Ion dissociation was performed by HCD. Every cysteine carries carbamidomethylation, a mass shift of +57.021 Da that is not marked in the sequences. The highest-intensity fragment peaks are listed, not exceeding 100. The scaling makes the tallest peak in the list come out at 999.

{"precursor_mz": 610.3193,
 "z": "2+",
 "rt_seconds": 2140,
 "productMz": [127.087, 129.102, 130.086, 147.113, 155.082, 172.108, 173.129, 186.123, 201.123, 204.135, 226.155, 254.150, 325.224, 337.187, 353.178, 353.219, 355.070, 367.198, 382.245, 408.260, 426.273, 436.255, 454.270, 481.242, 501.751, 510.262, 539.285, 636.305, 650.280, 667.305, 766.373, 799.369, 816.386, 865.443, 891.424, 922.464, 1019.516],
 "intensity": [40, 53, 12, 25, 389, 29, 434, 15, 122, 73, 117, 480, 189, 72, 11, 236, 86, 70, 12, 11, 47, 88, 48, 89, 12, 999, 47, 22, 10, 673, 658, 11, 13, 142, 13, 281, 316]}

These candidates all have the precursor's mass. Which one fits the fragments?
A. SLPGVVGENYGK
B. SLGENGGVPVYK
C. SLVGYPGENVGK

Result: A, SLPGVVGENYGK.

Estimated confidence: confident
Assignments: y10++ at 510.262, y6 at 667.305, y7 at 766.373, int. PGV at 254.150, a2 at 173.129, int. PG at 155.082, y10 at 1019.516, y9 at 922.464, int. PGVV at 353.219, y8 at 865.443, b2 at 201.123, y4 at 481.242, b5-H2O at 436.255, y2 at 204.135, b4-H2O at 337.187, y3 at 367.198, y1-H2O at 129.102, b5 at 454.270, a5 at 426.273, int. PGVVGE at 539.285, int. PG-CO at 127.087, y1 at 147.113, y2-H2O at 186.123, y10-NH3++ at 501.751, y1-NH3 at 130.086, y6-NH3 at 650.280